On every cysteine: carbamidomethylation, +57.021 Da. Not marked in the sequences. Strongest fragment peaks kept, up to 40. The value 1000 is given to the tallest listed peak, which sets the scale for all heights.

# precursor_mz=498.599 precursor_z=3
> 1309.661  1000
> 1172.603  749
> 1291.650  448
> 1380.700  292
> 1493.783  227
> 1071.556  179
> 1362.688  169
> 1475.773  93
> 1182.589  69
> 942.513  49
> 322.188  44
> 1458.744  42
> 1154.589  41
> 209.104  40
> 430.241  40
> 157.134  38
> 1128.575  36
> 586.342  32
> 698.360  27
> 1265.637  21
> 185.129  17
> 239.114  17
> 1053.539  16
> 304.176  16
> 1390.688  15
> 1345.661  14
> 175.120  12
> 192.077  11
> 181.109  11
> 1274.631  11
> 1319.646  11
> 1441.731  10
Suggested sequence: LAHTEQVERPTGR
P(correct): 99%
Other candidates: none in contention
Modifications: none | Bond coverage: 8 of 12 | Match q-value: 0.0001 | Protein match: Uncharacterized protein LOC113508980 isoform X1 (LOC113508980, A0A7E5X457) | Location: 342-354 | Order taken from the database: Q6-E8, P10-G12
Annotated peaks: y1 at 175.120, y4 at 430.241, y5 at 586.342, y8 at 942.513, y9 at 1071.556, y10 at 1172.603, y11 at 1309.661, y12 at 1380.700, b2 at 185.129, b3 at 322.188, y6-NH3 at 698.360, y9-H2O at 1053.539, y10-H2O at 1154.589, y11-H2O at 1291.650, y12-H2O at 1362.688, b3-H2O at 304.176, a2 at 157.134, parent at 1493.783, internal AH-CO at 181.109, internal AH at 209.104, internal HT at 239.114

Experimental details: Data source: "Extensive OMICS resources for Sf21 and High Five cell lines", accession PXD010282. Species listed for the study: Spodoptera frugiperda and Trichoplusia ni. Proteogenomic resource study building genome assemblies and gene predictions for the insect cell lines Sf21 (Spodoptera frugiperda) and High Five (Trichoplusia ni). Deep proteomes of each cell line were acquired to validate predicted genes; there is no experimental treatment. The sample: strain: High Five; material: cells; extract: tryptic peptides, high pH reversed-phase prefractionated; method: MaxQuant Andromeda peak list, HCD FTMS. Proteins were cut into peptides with trypsin. Fragments with a clear isotope pattern were recalculated as singly charged ions.